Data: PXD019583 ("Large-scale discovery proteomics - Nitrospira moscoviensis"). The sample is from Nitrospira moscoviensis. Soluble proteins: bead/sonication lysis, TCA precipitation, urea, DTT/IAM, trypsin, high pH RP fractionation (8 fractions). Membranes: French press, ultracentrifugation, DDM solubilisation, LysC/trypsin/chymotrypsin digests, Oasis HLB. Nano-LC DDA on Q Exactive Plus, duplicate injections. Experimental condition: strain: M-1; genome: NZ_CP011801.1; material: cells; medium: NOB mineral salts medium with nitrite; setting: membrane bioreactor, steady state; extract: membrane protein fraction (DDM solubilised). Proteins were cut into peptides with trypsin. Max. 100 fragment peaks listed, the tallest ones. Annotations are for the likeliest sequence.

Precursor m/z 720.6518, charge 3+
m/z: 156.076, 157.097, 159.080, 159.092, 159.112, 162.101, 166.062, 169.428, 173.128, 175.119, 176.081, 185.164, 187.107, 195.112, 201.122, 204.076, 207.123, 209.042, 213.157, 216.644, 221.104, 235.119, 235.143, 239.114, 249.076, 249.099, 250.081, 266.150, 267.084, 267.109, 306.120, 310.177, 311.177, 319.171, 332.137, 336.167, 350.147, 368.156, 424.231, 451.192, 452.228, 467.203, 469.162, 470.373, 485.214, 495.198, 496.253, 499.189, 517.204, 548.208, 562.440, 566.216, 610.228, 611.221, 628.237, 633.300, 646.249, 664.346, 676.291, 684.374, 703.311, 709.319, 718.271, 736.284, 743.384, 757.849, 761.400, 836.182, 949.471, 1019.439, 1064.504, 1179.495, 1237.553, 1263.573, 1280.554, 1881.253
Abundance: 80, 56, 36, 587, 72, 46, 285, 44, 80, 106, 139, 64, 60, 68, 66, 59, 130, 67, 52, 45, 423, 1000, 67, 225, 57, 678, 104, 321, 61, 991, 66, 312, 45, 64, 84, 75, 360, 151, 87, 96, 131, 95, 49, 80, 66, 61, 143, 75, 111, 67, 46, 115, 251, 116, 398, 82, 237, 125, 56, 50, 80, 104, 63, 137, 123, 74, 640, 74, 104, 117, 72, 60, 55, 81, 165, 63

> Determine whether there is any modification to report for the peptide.
No reportable modification.

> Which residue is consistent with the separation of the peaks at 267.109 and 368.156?
Difference 101.047, in line with threonine (T) (residue mass 101.048).

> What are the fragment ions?
310.177: y(2) +YK; 496.253: y(3) +W; 664.346: y(5) +PA; 761.400: y(6) +P; 949.471: y(8) +ST; 1064.504: y(9) +D; 1280.554: y(11) +TD; 709.319: y(12)^2 +H; 757.849: y(13)^2 +P; 267.109: b(2) +EH; 368.156: b(3) +T; 646.249: b(5) +YD; 1263.573: y(11)-NH3; 249.099: b(2)-H2O; 350.147: b(3)-H2O; 628.237: b(5)-H2O; 239.114: a(2); 195.112: int(PP); 207.123: int(PH-CO); 235.119: int(PH); 266.150: int(PPA); 336.167: int(PHT); 451.192: int(DPHT); 452.228: int(PPAW); 517.204: int(HTYD); 566.216: int(PHTDD); 159.092: immonium W

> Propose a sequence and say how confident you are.
1) EHTYDPHTDDSTPPAWYK, probability 99%

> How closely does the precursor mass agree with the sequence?
Calc. m/z 720.6483, error +4.8 ppm.